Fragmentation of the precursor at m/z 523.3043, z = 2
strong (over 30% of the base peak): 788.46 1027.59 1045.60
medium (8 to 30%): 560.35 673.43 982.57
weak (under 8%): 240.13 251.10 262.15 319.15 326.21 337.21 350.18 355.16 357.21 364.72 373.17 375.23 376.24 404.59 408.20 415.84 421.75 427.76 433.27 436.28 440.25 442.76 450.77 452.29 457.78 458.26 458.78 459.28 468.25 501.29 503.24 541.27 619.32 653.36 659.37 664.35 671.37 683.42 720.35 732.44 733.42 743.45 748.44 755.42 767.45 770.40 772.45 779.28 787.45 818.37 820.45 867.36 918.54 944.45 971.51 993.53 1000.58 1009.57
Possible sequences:
- EKDLK[Carbamidomethyl]ISR (confidence 90%)
Share of listed intensity explained: 50%; Bonds covered: 6 of 7; Neutral mass: 1044.594 Da; Residues the ladder does not order: S7-R8
Peak labels:
b2-H2O: 240.13
y2: 262.15
b3-H2O: 355.16
b3: 373.17
y3: 375.23
y7++: 458.78
b4-H2O: 468.25
y4: 560.35
b5-H2O: 653.36
b5: 671.37
y5: 673.43
y6: 788.46
p: 1045.60

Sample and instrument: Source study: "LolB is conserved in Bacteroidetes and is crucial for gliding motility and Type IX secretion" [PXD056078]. In terms of species, the sample is from Flavobacterium johnsoniae. Peptides were produced with trypsin as the protease. MS instrument: timsTOF Pro.